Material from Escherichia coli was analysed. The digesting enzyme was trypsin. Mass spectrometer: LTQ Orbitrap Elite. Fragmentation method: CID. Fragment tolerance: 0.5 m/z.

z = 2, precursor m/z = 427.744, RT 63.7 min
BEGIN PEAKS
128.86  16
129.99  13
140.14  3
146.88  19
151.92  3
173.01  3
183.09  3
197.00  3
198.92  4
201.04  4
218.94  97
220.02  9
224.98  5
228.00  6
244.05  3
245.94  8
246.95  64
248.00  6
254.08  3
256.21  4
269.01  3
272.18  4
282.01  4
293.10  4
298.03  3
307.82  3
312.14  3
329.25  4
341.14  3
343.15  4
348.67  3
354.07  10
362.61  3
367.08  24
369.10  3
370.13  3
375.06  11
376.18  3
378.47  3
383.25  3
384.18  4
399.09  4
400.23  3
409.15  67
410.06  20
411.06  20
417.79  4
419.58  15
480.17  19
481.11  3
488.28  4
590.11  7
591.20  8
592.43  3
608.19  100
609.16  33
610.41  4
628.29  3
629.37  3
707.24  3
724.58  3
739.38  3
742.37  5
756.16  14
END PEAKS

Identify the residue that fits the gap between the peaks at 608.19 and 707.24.
Difference 99.05, in line with valine (V) (residue mass 99.07).

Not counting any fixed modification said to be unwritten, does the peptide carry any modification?
No, nothing to report.

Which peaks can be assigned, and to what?
m/z 146.88: y1+ +K
m/z 367.08: y3+ +GY
m/z 480.17: y4+ +L
m/z 608.19: y5+ +Q
m/z 707.24: y6+ +V
m/z 354.07: y6++
m/z 246.95: b2+ +FV
m/z 375.06: b3+ +Q
m/z 488.28: b4+ +L
m/z 591.20: y5-NH3+
m/z 218.94: a2+
m/z 419.58: parent-NH3++
m/z 376.18: b3+ iso1
m/z 481.11: y4+ iso1
m/z 609.16: y5+ iso1

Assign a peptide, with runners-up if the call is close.
#1 FVQLGYK [very high]